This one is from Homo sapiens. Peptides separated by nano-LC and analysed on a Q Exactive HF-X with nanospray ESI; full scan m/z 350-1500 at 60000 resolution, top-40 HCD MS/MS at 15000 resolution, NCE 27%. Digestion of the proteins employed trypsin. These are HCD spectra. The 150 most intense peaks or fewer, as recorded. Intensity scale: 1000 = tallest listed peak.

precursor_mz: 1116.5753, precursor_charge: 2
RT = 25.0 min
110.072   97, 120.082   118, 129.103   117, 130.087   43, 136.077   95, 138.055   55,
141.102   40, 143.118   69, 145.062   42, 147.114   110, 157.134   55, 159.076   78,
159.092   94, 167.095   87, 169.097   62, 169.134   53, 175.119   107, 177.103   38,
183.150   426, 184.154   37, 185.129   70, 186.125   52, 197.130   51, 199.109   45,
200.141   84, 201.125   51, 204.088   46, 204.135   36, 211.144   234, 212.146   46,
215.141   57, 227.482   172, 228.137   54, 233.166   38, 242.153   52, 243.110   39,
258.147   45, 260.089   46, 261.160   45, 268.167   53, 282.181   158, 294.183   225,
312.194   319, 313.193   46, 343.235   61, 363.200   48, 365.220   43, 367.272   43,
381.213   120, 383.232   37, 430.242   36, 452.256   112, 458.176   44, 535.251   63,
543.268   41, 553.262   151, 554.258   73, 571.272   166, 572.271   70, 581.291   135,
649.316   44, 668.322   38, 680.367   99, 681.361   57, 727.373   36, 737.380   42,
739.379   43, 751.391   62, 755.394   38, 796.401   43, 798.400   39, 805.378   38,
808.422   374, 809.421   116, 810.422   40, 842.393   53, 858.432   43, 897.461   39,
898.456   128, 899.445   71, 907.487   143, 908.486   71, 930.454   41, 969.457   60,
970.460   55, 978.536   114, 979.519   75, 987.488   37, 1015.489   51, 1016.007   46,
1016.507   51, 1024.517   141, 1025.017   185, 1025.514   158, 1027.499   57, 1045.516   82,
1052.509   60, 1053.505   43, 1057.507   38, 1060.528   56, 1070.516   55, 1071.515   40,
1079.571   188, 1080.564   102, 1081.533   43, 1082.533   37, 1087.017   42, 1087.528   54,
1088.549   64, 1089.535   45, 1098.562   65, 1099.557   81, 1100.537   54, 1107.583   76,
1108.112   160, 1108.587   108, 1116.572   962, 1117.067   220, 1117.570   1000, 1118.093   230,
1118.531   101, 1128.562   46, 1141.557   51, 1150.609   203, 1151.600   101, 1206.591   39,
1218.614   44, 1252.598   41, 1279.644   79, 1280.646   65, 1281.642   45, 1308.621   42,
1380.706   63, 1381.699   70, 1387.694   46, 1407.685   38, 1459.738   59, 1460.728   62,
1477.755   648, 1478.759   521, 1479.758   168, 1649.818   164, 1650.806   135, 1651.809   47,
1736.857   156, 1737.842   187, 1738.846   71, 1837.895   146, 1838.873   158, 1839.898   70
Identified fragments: immonium F = 120.082; y1-H2O+ = 129.103; y1-NH3+ = 130.087; int AP-CO = 141.102; y1+ = 147.114; a2+ = 157.134; int AS = 159.076; int AP = 169.097; int PI-CO = 183.150; int PI-CO isotope = 184.154; b2+ = 185.129; int IT-H2O = 197.130; int PT = 199.109; int PI = 211.144; int PI isotope = 212.146; int IT = 215.141; int SD(cam) = 260.089; b3+ = 282.181; y2+ = 294.183; int PIT = 312.194; y3-H2O+ = 363.200; y3+ = 381.213; int APIT = 383.232; y4+ = 452.256; int PITSD(cam) = 571.272; int PITSD(cam) isotope = 572.271; y5+ = 581.291; int PITSD(cam)P = 668.322; y6+ = 680.367; b7-H2O+ = 737.380; y15++ = 739.379; y7+ = 751.391; b7+ = 755.394; y8+ = 808.422; y8+ isotope = 809.421; y8+ 2nd isotope = 810.422; y9+ = 907.487; y9+ isotope = 908.486; y10+ = 978.536; y20-H2O++ = 1015.489; y20-NH3++ = 1016.007; y20-NH3++ isotope = 1016.507; y20++ = 1024.517; y20++ isotope = 1025.017; y20++ 2nd isotope = 1025.514; y11+ = 1079.571; parent-H2O++ = 1107.583; parent++ = 1116.572; parent++ isotope = 1117.067; y12+ = 1150.609; y13+ = 1279.644; y13+ isotope = 1280.646; y13+ 2nd isotope = 1281.642; y14+ = 1380.706; y14+ isotope = 1381.699; y15-H2O+ = 1459.738; y15-NH3+ = 1460.728; y15+ = 1477.755; y15+ isotope = 1478.759; y15+ 2nd isotope = 1479.758; y16+ = 1649.818; y17+ = 1736.857; y18+ = 1837.895
Candidate: LAPITSD(cam)PTEATAVGAVEASFK (90%)
PTMs: carbamidomethylation on D7
Chemical formula: C98H158N24O35
Monoisotopic mass: 2231.1321 Da
Share of listed intensity explained: 57%
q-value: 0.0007
Source protein: Pyruvate kinase PKM (PKM, P14618)
Location: 401-422
Organism: Homo sapiens
Neutral mass: 2231.136 Da
Order not fixed by the main ion series: L1-A2